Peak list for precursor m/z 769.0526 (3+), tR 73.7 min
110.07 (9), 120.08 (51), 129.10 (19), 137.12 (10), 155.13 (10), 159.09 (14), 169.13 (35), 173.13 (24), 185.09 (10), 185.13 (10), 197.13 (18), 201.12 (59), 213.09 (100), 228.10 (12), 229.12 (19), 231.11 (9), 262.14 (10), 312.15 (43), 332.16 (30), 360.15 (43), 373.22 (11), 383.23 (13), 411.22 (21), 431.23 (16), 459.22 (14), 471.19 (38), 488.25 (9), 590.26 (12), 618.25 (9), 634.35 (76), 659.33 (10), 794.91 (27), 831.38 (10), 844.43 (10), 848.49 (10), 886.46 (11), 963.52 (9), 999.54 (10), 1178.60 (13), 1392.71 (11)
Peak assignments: 262.14: y2; 634.35: y5; 848.49: y7; 963.52: y8; 1178.60: y10; 1392.71: y12; 794.91: y14^2+; 471.19: b4; 618.25: b5; 129.10: y1-18; 231.11: a2; 312.15: int. PVD; 360.15: int. FPD; 373.22: int. PFK; 411.22: int. VPVD; 459.22: int. PDFV; 488.25: int. PFKD; 120.08: imm F
Best hit: [Gln->pyro-Glu]-QFPDFVPVDVNTDTIPFKDK
Match confidence: high, 90%
Mods: cyclisation to pyroglutamate on the N-terminus
Formula: C108H157N23O33
Calculated monoisotopic mass: 2304.1314 Da
Share of listed intensity explained: 48%
Cleavages seen: 9 of 19
Source protein: ATP-dependent RNA helicase DDX55 (DDX55, Q8NHQ9)
Position in protein: 470-489
Order not fixed by the main ion series: Q1-D4, P7-V8, D9-V10, N11-T12, T14-I15, P16-K18, D19-K20

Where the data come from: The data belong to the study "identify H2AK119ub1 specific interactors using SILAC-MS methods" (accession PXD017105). The sample analysed here came from Homo sapiens. Conditions of this sample: strain: HEK293T; material: nuclear extract pull-down; extract: mononucleosome pull-down, in-gel digest; bait: H2AK119ub1 mononucleosome and unmodified H2A mononucleosome mixed. Proteins were digested with trypsin. Fragmentation by HCD; spectra measured on Q Exactive.